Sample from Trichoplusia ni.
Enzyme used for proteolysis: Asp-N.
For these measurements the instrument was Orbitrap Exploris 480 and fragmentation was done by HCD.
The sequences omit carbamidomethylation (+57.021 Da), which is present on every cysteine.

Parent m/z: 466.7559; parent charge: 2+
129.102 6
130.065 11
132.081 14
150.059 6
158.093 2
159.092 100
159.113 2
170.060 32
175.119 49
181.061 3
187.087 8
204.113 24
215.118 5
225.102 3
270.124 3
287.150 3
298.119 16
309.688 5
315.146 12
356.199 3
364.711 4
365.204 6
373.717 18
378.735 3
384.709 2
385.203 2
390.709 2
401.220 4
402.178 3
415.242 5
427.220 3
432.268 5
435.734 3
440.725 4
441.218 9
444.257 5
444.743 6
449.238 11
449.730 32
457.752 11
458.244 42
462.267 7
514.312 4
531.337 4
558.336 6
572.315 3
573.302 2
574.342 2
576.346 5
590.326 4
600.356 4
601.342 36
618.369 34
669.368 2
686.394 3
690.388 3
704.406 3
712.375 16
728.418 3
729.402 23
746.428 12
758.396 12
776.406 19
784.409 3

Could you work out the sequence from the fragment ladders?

The precursor ion (m/z 466.7559, charge 2+) has a neutral mass of 931.497 Da.

The y ladder begins at 19.018 (water plus a proton) and is read from the C-terminus:
y1 175.119: +156.101 = R
y3 432.268: +257.149 = a gap, perhaps E + K, or R + T
y4 531.337: +99.069 = V
y5 618.369: +87.032 = S
y6 746.428: +128.059 = Q
Taking the last y ion from MH+ leaves 186.08 = W

The b-ion series, read from the N-terminus, with a start of 1.007 (one proton):
b2 315.146: +314.139 = a gap, perhaps Q + W
b3 402.178: +87.032 = S
b? 758.396: +356.218 = a gap that this step does not resolve
Spacing between the final b ion and MH+ minus water: 156.10 = R

Sequence with mass gaps: WQSV[gap 257.149]R.

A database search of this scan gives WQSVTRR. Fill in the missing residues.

The gap of 257.149 is TR, calculated 257.149.
Its calculated mass is 931.499 Da, and the precursor gives 931.497.

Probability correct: 99%
Assigned peaks:
y(1)	175.119
y(3)	432.268
y(4)	531.337
y(5)	618.369
y(5)++	309.688
y(6)	746.428
y(6)++	373.717
b(2)	315.146
b(3)	402.178
b(6)	758.396
y(1)-NH3	158.093
y(3)-NH3	415.242
y(4)-NH3	514.312
y(5)-H2O	600.356
y(5)-NH3	601.342
y(6)-H2O	728.418
y(6)-NH3	729.402
y(6)-H2O++	364.711
y(6)-NH3++	365.204
b(2)-NH3	298.119
a(2)	287.150
precursor-H2O++	457.752
precursor-NH3++	458.244
SVTR internal	444.257
immonium W	159.092